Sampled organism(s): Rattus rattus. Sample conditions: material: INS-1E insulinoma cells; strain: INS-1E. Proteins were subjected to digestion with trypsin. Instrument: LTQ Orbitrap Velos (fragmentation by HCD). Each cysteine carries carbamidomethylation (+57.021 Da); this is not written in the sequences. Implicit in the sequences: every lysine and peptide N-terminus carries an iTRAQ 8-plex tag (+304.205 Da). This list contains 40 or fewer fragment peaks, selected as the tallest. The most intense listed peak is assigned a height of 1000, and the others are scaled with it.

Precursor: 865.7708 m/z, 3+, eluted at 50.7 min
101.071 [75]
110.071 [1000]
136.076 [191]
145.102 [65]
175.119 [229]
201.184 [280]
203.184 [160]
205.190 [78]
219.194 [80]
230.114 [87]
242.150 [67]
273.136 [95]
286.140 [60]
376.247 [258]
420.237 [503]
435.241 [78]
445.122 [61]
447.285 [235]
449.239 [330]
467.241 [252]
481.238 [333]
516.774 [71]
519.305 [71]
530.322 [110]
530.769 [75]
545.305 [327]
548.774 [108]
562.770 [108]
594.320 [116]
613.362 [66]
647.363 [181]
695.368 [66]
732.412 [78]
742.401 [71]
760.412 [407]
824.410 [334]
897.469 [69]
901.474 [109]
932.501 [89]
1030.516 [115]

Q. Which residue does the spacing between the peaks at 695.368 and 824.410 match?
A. The peaks are 129.042 apart, matching glutamate (E) with residue mass 129.043.

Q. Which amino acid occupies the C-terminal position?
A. The residue is arginine (R).

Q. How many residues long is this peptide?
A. Residues: 19.

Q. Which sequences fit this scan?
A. AAM[+15.9949]TEHYVTQLELQDLQER (prob. 99%)

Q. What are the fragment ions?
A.
  110.07 imm(H)
  760.41 b5-CH4SO
  824.41 b5
  481.24 b6++
  545.31 y4
  376.25 b1
  447.29 b2
  175.12 y1
  136.08 imm(Y)
  594.32 b3
  1030.52 y8
  530.32 b3-CH4SO
  901.47 y7
  562.77 b7++
  230.11 int TQ
  101.07 imm(Q)
  897.47 b6-CH4SO
  242.15 int QL
  695.37 b4

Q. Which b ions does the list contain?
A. b1, b2, b3, b4, b5, b6 and b7.

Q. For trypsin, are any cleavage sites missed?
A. Count: 0.

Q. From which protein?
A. Spectrin repeat containing nuclear envelope protein 1 (Syne1, A0ABK0LEP2, Rattus norvegicus), residues 3442 to 3460.

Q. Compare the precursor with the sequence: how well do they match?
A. Using the theoretical m/z of 865.7724, one obtains an error of -1.8 ppm.